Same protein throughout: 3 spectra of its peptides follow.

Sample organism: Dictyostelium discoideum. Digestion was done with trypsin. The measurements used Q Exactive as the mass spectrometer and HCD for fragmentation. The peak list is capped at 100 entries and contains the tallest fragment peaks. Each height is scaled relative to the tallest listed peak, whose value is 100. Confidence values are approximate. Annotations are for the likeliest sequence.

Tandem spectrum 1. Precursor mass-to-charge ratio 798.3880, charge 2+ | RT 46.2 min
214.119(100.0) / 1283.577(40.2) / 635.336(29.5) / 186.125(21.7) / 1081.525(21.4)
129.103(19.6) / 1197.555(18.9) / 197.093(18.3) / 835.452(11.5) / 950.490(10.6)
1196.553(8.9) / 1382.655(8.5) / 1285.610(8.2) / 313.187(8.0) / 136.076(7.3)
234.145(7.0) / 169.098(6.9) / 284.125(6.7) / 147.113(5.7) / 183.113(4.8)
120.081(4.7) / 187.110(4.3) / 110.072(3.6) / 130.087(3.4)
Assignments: [(147.113, "y1+ +K"), (234.145, "y2+ +S"), (635.336, "y6+"), (835.452, "y8+ +SI"), (950.490, "y9+ +D"), (1081.525, "y10+ +M"), (1196.553, "y11+ +D"), (1283.577, "y12+ +S"), (1382.655, "y13+ +V"), (214.119, "b2+ +VN"), (313.187, "b3+ +V"), (129.103, "y1-H2O+"), (130.087, "y1-NH3+"), (197.093, "b2-NH3+"), (186.125, "a2+"), (169.098, "internal VS-H2O"), (187.110, "internal VS")]
Hits:
1. VNVSDMDSISNSLSK | 99%

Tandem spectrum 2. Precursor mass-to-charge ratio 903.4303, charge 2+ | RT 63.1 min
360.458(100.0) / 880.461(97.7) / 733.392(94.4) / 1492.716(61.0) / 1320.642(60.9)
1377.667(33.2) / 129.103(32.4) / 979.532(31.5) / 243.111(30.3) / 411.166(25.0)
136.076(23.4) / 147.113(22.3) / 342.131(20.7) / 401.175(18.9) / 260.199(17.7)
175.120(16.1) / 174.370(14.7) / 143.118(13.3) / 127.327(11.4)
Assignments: [(147.113, "y1+ +K"), (260.199, "y2+ +I"), (733.392, "y7+"), (880.461, "y8+ +F"), (979.532, "y9+ +V"), (1320.642, "y12+ +PED"), (1377.667, "y13+ +G"), (1492.716, "y14+ +D"), (243.111, "b4+"), (129.103, "y1-H2O+"), (411.166, "b6-H2O+"), (342.131, "internal PED")]
Hits:
1. AGGGADGPEDVFGGMDLIK | 99%

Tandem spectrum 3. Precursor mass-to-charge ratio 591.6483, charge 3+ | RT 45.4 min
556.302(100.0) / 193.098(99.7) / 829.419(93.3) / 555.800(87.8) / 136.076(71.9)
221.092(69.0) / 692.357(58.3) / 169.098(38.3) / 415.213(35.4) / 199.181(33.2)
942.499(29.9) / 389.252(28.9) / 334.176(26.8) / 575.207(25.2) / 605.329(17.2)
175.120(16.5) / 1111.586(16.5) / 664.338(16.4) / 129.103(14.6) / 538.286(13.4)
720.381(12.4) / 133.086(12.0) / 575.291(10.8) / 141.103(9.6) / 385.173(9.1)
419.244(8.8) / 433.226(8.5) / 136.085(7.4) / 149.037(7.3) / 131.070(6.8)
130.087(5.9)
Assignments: [(175.120, "y1+ +R"), (389.252, "y3+ +TL"), (605.329, "y5+ +TD"), (692.357, "y6+ +S"), (829.419, "y7+ +H"), (415.213, "y7++"), (942.499, "y8+ +I"), (555.800, "y10++ +PA"), (720.381, "y13++ +LTD"), (221.092, "b2+ +GY"), (334.176, "b3+ +L"), (193.098, "a2+"), (141.103, "internal PA-CO"), (169.098, "internal PA"), (385.173, "internal TDPA"), (419.244, "internal PAIH"), (136.076, "Y immonium"), (556.302, "y10++ iso1")]
Hits:
1. GYLLTDPAIHSTDTLR | 99%

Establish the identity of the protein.
Alpha-protein kinase vwkA (vwkA, Q6B9X6).

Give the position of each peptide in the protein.
VNVSDMDSISNSLSK (21-35), AGGGADGPEDVFGGMDLIK (198-216), GYLLTDPAIHSTDTLR (553-568).

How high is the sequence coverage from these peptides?
8% coverage, from 50 of 625 residues.